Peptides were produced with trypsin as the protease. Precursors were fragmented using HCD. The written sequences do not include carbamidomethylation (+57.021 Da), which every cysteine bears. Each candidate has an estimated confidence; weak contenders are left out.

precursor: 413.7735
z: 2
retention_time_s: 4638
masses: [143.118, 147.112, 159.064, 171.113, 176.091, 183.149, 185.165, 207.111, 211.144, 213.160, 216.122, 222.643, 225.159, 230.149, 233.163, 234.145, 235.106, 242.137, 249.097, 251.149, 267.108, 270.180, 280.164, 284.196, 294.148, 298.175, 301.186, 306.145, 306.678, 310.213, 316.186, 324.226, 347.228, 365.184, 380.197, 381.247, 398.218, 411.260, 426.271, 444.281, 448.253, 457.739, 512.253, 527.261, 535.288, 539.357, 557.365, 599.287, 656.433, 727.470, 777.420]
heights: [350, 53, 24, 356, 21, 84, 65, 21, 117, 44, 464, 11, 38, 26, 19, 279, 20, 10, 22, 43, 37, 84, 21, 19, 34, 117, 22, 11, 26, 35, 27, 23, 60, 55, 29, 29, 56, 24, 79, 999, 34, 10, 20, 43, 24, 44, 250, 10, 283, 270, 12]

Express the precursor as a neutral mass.
Using (m/z − 1.00728) × 2, the mass is 825.532 Da.

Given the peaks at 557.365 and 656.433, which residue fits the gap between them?
Here the gap is 99.068, a match for valine (V) with its residue mass of 99.068.

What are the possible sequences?
VAVLPLSK
Probability correct: 99%

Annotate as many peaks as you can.
147.112 is y1; 234.145 is y2; 347.228 is y3; 444.281 is y4; 222.643 is y4 2+; 557.365 is y5; 656.433 is y6; 727.470 is y7; 171.113 is b2; 270.180 is b3; 426.271 is y4-H2O; 539.357 is y5-H2O; 143.118 is a2; 183.149 is LP-CO internal; 185.165 is VL-CO internal; 211.144 is LP internal; 213.160 is VL internal; 280.164 is PLS-H2O internal; 284.196 is AVL internal; 298.175 is PLS internal; 310.213 is VLP internal; 324.226 is LPL internal; 381.247 is AVLP internal; 411.260 is LPLS internal